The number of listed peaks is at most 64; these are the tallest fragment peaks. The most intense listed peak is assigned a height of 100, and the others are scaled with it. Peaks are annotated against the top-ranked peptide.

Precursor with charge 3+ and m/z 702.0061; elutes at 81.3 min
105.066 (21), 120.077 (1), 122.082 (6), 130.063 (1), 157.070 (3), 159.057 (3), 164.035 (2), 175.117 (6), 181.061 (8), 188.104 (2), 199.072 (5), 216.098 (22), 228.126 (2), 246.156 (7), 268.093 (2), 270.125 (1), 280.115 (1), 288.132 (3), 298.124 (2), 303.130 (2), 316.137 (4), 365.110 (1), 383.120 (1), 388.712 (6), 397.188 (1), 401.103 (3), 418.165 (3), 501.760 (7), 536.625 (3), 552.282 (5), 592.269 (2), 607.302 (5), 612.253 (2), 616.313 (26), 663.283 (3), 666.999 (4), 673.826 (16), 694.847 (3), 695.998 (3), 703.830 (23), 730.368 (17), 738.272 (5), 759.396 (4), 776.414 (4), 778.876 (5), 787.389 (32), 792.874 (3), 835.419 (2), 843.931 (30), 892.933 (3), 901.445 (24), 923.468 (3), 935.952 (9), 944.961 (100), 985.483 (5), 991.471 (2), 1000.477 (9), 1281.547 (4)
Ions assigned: 175.117 y1 | 776.414 y6 | 388.712 y6^2 | 501.760 y8^2 | 552.282 y9^2 | 616.313 y10^2 | 673.826 y11^2 | 730.368 y12^2 | 787.389 y13^2 | 843.931 y14^2 | 901.445 y15^2 | 944.961 y16^2 | 216.098 b2 | 303.130 b3 | 759.396 y6-NH3 | 985.483 y8-NH3 | 607.302 y10-H2O^2 | 778.876 y13-NH3^2 | 835.419 y14-NH3^2 | 892.933 y15-NH3^2 | 935.952 y16-H2O^2 | 1000.477 y17-NH3^2 | 199.072 b2-NH3 | 188.104 a2 | 695.998 precursor-H2O^3
Peptide candidates:
  SQSDLNLDQTPEPSFNRR (99%)
Mods: none | Chemical formula: C87H138N28O33 | Share of listed intensity explained: 72% | Bonds covered: 11 of 17 | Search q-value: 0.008 | Observed mass: 2102.996 Da | Specificity: one end was not made by the enzyme

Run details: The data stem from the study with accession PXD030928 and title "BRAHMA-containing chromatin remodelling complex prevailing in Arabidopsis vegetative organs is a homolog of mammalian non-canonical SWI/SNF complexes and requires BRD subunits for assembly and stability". Sample organism: Arabidopsis thaliana. The protease here was trypsin. Which instrument? Orbitrap Exploris 480.